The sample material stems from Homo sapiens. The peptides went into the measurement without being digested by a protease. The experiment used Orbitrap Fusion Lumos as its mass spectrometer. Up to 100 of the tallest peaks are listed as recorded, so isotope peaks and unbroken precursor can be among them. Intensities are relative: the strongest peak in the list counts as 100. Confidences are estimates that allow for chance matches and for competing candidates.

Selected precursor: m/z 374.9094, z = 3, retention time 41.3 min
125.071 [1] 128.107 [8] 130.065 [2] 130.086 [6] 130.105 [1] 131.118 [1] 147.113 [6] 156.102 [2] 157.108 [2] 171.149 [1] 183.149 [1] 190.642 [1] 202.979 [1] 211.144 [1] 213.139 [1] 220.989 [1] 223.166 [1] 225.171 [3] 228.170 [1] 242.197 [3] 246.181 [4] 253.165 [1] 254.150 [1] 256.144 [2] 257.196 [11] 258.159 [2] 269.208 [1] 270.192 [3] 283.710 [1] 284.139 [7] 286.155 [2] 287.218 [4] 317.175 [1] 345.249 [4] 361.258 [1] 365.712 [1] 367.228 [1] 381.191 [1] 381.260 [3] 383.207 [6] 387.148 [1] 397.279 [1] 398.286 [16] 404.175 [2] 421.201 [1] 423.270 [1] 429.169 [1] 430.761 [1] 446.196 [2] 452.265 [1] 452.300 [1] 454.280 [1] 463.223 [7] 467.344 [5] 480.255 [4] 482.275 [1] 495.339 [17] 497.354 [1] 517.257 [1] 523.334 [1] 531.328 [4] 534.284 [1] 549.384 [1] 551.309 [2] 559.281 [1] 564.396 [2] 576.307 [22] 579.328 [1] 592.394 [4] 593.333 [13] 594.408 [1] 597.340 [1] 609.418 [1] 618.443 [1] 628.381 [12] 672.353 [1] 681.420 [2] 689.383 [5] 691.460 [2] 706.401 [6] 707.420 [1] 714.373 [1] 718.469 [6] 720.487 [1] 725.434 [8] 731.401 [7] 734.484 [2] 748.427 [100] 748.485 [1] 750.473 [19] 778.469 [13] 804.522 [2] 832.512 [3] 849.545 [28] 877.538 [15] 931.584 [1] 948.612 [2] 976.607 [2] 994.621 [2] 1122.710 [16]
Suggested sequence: RIKPPWVVK
Confidence: very strong, 99%
Modifications: none
Precursor error: -0.9 ppm
Share of listed intensity explained: 44%
Bonds covered: 7 of 8
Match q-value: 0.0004
Species: Homo sapiens
Observed mass: 1121.706 Da
Order taken from the database: R1-I2
Matched peaks:
147.113: y1
246.181: y2
345.249: y3
531.328: y4
628.381: y5
725.434: y6
270.192: b2
398.286: b3
495.339: b4
592.394: b5
778.469: b6
877.538: b7
976.607: b8
130.086: y1-17
228.170: y2-18
253.165: b2-17
381.260: b3-17
190.642: b3-18(2+)
430.761: b7-17(2+)
242.197: a2
467.344: a4
564.396: a5
750.473: a6
849.545: a7
948.612: a8
1122.710: parent
381.191: int. PPW
383.207: int. PWV
482.275: int. PWVV
579.328: int. PPWVV